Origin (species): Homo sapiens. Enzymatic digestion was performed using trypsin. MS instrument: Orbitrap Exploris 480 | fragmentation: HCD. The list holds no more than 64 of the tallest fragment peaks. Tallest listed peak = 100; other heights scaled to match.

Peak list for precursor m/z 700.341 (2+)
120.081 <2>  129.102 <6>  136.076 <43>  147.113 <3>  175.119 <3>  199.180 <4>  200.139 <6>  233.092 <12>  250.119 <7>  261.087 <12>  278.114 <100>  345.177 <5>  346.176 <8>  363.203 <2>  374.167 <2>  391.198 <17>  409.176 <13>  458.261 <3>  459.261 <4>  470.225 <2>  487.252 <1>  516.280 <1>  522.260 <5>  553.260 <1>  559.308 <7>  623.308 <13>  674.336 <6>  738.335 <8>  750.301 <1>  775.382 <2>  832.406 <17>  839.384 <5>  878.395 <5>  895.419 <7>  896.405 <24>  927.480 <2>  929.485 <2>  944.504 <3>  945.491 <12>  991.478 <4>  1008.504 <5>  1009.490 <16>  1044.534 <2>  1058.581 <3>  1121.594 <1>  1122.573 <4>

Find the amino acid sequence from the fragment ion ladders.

Precursor record: m/z 700.341 | charge 2+ | neutral mass 1398.667 Da.

Reading from the C-terminal end, the y series starts at water plus a proton (19.018):
y1 147.113: +128.095 = K
y3 409.176: +262.063 = possibly D + M(+15.99), or M + M (order not shown)
y4 522.260: +113.084 = L/I
y5 623.308: +101.048 = T
y6 738.335: +115.027 = tentatively D
y7 839.384: +101.049 = T
y8 896.405: +57.021 = G
y9 1009.490: +113.085 = L/I
y10 1122.573: +113.083 = L/I
The last y ion falls 277.10 short of MH+, which corresponds to possibly N + Y (order not shown)

Starting from a proton (1.007), the b series reads from the N-terminus:
b2 278.114: +277.107 = possibly N + Y (order not shown)
b3 391.198: +113.084 = L/I

So far the sequence reads [gap 277.107]LLGT[gap 115.027]TL[gap 262.063]K, with masses in place of the unread parts. L is written for L/I.

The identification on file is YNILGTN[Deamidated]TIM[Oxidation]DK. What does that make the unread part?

The gap of 277.107 is YN, calculated 277.106.
The gap of 115.027 is N[Deamidated], calculated 115.027.
The gap of 262.063 is M[Oxidation]D, calculated 262.062.
The peptide's calculated mass is 1398.670 Da.

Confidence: secure
Labelled peaks: 147.11: y1+, 409.18: y3+, 522.26: y4+, 623.31: y5+, 738.34: y6+, 839.38: y7+, 896.41: y8+, 1009.49: y9+, 1122.57: y10+, 278.11: b2+, 391.20: b3+, 129.10: y1-H2O+, 345.18: y3-CH4SO+, 458.26: y4-CH4SO+, 559.31: y5-CH4SO+, 674.34: y6-CH4SO+, 775.38: y7-CH4SO+, 832.41: y8-CH4SO+, 878.40: y8-H2O+, 945.49: y9-CH4SO+, 991.48: y9-H2O+, 1058.58: y10-CH4SO+, 261.09: b2-NH3+, 487.25: b4-NH3+, 250.12: a2+, 363.20: a3+, 136.08: Y immonium